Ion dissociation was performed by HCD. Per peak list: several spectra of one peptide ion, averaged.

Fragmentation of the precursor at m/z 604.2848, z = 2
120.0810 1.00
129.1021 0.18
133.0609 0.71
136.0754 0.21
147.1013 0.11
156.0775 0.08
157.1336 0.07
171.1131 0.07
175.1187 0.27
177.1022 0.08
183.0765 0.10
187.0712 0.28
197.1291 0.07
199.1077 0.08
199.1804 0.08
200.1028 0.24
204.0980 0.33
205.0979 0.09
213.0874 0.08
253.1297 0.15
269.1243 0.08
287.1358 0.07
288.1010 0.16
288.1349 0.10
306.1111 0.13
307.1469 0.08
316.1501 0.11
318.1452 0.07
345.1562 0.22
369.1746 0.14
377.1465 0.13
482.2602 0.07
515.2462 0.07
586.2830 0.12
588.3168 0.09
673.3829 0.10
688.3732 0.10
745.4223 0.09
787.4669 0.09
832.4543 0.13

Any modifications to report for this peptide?
Modifications to report: none.

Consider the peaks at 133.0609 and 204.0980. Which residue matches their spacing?
Difference 71.0371, in line with alanine (A) (residue mass 71.0371).

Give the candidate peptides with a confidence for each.
#1 AQSLDALSSMAN: confident

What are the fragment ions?
133.0609: y1, 183.0765: b2-NH3, 187.0712: y2-NH3, 200.1028: b2, 204.0980: y2, 205.0979: y2 13C, 269.1243: b3-H2O, 287.1358: b3, 288.1010: internal SSM-H2O, 306.1111: internal SSM, 316.1501: internal SLD, 377.1465: internal SSMA, 515.2462: b5, 586.2830: b6

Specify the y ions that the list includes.
y1 and y2.